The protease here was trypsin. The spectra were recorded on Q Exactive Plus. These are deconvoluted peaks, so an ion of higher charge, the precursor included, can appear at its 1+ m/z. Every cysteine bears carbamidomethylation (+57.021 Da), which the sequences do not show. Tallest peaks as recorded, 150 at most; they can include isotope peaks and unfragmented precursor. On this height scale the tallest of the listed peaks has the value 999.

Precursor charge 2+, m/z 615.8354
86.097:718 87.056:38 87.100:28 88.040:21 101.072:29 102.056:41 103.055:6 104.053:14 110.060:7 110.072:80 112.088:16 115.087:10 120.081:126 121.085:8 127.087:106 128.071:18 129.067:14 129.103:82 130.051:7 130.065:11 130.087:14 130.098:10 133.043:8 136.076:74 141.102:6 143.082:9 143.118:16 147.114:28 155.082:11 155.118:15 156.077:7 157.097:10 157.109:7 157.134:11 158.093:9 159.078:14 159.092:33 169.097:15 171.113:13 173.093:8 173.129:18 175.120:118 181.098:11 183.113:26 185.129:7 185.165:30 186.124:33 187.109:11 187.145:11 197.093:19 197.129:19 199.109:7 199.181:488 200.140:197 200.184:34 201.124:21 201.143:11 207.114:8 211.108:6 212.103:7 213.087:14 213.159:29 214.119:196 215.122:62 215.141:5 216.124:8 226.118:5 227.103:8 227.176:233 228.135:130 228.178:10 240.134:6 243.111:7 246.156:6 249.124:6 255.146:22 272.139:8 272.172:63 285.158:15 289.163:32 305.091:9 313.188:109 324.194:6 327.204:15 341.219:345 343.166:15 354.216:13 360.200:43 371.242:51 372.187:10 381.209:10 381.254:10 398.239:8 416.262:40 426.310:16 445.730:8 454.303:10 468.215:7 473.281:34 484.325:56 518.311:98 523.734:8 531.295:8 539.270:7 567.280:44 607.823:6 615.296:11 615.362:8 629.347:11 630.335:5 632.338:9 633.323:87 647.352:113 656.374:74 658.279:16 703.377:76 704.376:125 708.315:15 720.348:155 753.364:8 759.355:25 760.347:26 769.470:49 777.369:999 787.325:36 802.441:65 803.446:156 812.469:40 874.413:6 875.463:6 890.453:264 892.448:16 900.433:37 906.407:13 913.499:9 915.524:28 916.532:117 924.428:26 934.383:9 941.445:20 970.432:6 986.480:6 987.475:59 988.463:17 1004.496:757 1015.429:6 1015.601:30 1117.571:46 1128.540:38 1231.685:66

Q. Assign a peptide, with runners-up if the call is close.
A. IINIGSCLANR, firm

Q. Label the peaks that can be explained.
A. y1 (175.12), y2 (289.16), y3 (360.20), y4 (473.28), y6 (720.35), y7 (777.37), y8 (890.45), y8++ (445.73), y9 (1004.50), y10 (1117.57), b2 (227.18), b3 (341.22), b4 (454.30), y1-H2O (157.11), y1-NH3 (158.09), y2-NH3 (272.14), y7-H2O (759.36), y7-NH3 (760.35), y9-H2O (986.48), y9-NH3 (987.48), b3-NH3 (324.19), a2 (199.18), a4 (426.31), internal-IG-CO (143.12), internal-LA-CO (157.13), internal-IG (171.11), internal-LA (185.13), internal-IN-CO (200.14), internal-IN (228.14), internal-NIG (285.16), internal-GSC (305.09), internal-NIGS (372.19), internal-INIG (398.24), imm(L/I) (86.10), imm(N) (87.06), imm(R-NH3) (112.09), imm(C(cam)) (133.04), imm(L/I) isotope (87.10), a2 isotope (200.18), internal-IN-CO isotope (201.14), b2 isotope (228.18)

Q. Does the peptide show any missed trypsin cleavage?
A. No missed sites.

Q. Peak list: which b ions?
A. b2, b3 and b4.

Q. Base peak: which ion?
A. Assignment for m/z 777.369: y7, i.e. the last 7 residues (GSCLANR), charge 1+.